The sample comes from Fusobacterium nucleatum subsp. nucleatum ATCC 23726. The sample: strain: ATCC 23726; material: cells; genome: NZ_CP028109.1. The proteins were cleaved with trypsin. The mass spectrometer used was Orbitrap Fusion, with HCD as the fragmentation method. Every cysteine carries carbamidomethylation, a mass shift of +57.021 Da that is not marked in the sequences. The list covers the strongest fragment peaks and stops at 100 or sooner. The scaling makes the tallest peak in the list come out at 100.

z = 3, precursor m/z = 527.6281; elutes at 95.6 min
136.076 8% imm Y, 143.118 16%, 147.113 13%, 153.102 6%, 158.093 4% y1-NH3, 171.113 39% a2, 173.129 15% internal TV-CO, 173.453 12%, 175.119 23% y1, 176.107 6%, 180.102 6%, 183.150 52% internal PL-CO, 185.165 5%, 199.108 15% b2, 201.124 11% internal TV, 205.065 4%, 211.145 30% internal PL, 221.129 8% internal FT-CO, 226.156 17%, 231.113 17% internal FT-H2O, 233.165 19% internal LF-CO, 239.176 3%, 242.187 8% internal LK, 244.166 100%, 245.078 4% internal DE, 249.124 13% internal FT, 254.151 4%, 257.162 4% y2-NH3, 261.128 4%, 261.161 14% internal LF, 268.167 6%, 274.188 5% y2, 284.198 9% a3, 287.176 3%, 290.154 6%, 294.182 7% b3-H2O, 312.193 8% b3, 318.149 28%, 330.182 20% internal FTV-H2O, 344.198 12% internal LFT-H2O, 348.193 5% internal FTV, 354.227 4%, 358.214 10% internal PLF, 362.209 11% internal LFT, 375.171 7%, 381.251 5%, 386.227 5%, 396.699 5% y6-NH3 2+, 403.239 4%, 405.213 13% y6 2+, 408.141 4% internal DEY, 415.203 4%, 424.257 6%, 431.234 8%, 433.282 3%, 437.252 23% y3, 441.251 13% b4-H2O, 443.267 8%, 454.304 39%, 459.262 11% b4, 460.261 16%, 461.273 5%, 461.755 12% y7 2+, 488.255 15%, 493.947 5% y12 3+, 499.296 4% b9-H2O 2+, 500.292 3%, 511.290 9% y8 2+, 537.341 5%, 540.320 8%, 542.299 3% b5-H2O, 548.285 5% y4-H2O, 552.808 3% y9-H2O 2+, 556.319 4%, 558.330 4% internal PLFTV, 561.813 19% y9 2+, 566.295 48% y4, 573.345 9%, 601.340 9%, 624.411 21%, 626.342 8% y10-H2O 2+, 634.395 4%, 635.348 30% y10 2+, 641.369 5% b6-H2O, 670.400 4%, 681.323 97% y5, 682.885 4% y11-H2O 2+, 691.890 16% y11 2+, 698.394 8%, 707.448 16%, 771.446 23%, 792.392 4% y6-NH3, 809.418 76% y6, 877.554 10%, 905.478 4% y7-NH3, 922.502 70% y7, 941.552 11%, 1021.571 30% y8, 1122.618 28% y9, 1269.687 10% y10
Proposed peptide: TPLFTVLKDEYVR (99%)
Mods: none
Share of listed intensity explained: 65%
Bond coverage: 12 of 12
Protein's organism: Fusobacterium nucleatum
Observed mass: 1579.862 Da
Order taken from the database: none